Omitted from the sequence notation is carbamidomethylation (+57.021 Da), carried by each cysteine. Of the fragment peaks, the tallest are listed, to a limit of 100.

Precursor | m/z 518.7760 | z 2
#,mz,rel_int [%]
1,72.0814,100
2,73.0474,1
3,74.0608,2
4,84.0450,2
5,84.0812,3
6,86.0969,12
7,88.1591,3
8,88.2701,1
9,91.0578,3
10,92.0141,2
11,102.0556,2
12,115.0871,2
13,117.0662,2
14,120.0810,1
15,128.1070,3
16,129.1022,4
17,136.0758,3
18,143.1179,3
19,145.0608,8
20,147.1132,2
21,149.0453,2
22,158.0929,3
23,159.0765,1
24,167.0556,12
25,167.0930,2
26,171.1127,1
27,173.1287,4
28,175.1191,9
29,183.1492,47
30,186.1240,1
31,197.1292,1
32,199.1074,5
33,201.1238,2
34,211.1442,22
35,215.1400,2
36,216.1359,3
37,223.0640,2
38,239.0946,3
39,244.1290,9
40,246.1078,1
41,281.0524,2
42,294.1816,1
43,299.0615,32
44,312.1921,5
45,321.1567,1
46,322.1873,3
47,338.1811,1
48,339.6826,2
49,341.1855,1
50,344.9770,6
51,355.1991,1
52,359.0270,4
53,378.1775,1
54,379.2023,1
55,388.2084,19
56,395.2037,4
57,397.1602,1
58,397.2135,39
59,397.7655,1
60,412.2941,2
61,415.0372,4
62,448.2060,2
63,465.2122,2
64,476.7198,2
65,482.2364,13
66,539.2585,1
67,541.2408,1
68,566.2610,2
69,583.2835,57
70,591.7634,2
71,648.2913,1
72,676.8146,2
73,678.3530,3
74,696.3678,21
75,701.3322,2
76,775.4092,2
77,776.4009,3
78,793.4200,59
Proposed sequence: SGVPLTSGYR
Confidence: almost certain
Close rivals: none close
Modified residues: none | Molecular formula: C45H73N13O15 | Calculated mass: 1035.5349 Da | Error: +2.4 ppm | Matched intensity: 77% | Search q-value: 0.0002 | Precursor neutral mass: 1035.537 Da
Interpreted peaks: 72.0814: immonium V, 74.0608: immonium T, 86.0969: immonium L/I, 117.0662: a2, 136.0758: immonium Y, 145.0608: b2, 158.0929: y1-NH3, 175.1191: y1, 183.1492: internal PL-CO, 197.1292: internal VP, 211.1442: internal PL, 215.1400: internal LT, 216.1359: a3, 244.1290: b3, 246.1078: internal TSG, 294.1816: internal PLT-H2O, 312.1921: internal PLT, 321.1567: y2-NH3, 338.1811: y2, 339.6826: y6-H2O(2+), 341.1855: b4, 378.1775: y3-NH3, 388.2084: y7-H2O(2+), 395.2037: y3, 397.2135: y7(2+), 465.2122: y4-NH3, 482.2364: y4, 566.2610: y5-NH3, 583.2835: y5, 678.3530: y6-H2O, 696.3678: y6, 775.4092: y7-H2O, 776.4009: y7-NH3, 793.4200: y7

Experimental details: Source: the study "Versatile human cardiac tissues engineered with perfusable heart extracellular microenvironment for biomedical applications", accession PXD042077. The sample is from Sus scrofa domesticus. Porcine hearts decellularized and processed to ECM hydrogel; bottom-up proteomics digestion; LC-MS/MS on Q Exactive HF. Conditions of this sample: material: decellularized heart extracellular matrix hydrogel. Proteins were subjected to digestion with trypsin. Acquired on Q Exactive HF with HCD.